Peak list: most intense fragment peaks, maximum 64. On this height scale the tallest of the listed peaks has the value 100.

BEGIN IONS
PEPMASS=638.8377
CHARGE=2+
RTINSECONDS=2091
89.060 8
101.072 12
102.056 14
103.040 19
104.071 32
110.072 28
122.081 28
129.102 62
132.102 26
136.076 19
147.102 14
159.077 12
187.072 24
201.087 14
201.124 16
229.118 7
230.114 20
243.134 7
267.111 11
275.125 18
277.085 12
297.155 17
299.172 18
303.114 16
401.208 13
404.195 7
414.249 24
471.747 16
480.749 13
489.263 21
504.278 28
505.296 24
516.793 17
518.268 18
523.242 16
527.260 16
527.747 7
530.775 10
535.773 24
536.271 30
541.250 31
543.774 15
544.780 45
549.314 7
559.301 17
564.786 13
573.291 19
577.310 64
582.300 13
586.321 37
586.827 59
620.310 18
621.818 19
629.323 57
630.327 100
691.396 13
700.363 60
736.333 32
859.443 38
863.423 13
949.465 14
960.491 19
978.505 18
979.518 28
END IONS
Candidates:
  REKYPGQTQGL - 99%
Mass error: +2.9 ppm
Matched intensity: 40%
Cleavages seen: 6 of 10
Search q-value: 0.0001
Protein match: Spermatogenesis-associated protein 2 (SPATA2, Q9UM82)
Position in protein: 430-440
Precursor neutral mass: 1275.661 Da
What each peak is: {"precursor-NH3++": 630.33, "b4": 577.31, "y7": 700.36, "b9++": 544.78, "b7": 859.44, "b9-NH3++": 536.27, "y1": 132.10, "b3": 414.25, "b9-H2O++": 535.77, "b8": 960.49, "Y immonium": 136.08, "b10++": 573.29, "y3-H2O": 299.17, "b4-H2O": 559.30, "b8-H2O++": 471.75, "E immonium": 102.06, "b8++": 480.75, "y8": 863.42, "y4-NH3": 401.21, "Q immonium": 101.07, "a4": 549.31}

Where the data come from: Material from Homo sapiens was analysed. Recorded for this sample: strain: HMy2.C1R transfected with HLA-B*40:02; material: B lymphoblastoid cells; extract: HLA class I-bound peptides (W6/32 immunoaffinity, acid elution). No enzymatic digestion preceded the measurement of these peptides. Setup: Q Exactive, HCD.